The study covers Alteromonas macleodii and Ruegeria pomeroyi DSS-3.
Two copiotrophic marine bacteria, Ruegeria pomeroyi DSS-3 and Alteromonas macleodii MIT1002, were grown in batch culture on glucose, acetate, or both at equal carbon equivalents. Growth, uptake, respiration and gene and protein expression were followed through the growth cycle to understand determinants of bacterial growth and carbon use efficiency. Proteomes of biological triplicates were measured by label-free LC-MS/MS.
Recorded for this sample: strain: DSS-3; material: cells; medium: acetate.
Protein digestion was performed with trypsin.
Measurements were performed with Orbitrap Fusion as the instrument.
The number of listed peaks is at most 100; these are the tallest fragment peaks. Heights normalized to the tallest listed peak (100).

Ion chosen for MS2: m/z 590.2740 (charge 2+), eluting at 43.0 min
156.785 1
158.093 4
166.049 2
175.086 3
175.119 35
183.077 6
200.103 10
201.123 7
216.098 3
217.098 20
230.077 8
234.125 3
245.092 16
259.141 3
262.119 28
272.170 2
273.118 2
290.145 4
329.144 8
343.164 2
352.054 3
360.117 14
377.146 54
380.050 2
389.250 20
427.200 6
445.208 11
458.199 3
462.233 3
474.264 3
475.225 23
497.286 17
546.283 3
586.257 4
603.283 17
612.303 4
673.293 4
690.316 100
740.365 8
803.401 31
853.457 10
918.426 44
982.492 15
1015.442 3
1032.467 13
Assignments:
m/z 175.119: y(1)
m/z 290.145: y(2)
m/z 475.225: y(4)
m/z 603.283: y(5)
m/z 690.316: y(6)
m/z 803.401: y(7)
m/z 918.426: y(8)
m/z 1032.467: y(9)
m/z 262.119: b(2)
m/z 377.146: b(3)
m/z 158.093: y(1)-NH3
m/z 273.118: y(2)-NH3
m/z 458.199: y(4)-NH3
m/z 586.257: y(5)-NH3
m/z 673.293: y(6)-NH3
m/z 1015.442: y(9)-NH3
m/z 245.092: b(2)-NH3
m/z 360.117: b(3)-NH3
m/z 234.125: a(2)
m/z 201.123: int IS
m/z 216.098: int SQ
m/z 230.077: int ND
m/z 343.164: int NDI
Proposed peptide: FNDISQGQDR
Conf.: 99%
Modifications: none; Matched intensity: 72%; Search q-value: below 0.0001; From protein: TRAP transporter small permease protein (SPO3664, Q5LM99); Position in protein: 121-130; Taxon: Ruegeria pomeroyi; Measured neutral mass: 1178.533 Da; Order taken from the database: G7-Q8